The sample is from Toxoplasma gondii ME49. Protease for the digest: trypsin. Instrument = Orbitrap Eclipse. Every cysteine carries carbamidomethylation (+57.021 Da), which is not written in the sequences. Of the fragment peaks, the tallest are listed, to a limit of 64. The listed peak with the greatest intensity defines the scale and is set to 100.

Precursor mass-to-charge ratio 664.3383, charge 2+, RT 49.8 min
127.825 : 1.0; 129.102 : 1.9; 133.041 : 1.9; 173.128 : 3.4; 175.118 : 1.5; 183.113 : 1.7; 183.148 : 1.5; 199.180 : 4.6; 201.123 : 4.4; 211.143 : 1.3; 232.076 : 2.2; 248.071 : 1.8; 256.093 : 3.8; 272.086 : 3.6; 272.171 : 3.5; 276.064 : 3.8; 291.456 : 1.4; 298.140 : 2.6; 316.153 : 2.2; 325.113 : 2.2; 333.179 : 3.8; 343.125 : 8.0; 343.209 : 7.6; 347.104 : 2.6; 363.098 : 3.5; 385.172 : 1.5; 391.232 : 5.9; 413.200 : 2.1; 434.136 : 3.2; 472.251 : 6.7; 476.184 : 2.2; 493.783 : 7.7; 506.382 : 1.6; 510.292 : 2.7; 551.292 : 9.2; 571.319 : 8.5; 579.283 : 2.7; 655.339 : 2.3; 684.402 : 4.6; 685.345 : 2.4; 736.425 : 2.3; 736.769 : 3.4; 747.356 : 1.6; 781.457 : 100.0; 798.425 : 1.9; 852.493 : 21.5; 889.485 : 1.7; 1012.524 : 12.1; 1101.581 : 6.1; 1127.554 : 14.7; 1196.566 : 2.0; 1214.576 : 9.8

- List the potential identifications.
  {"LSDCAPLVEAPR": "secure, 99%"}

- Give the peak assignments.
  133.041: imm. C(cam), 173.128: a2, 175.118: y1, 183.113: b2-H2O, 183.148: internal-PL-CO, 201.123: b2, 211.143: internal-PL, 232.076: internal-CA, 248.071: internal-DC-CO, 272.171: y2, 276.064: internal-DC, 298.140: b3-H2O, 316.153: b3, 343.209: y3, 347.104: internal-DCA, 363.098: internal-SDC, 391.232: y7 2+, 434.136: internal-SDCA, 472.251: y4, 476.184: b4, 510.292: internal-PLVEA, 571.319: y5, 684.402: y6, 781.457: y7, 852.493: y8, 1012.524: y9, 1127.554: y10, 1196.566: y11-H2O, 1214.576: y11

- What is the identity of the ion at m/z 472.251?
  m/z 472.251 is labelled y4, which refers to the last 4 residues (EAPR), charge 1+.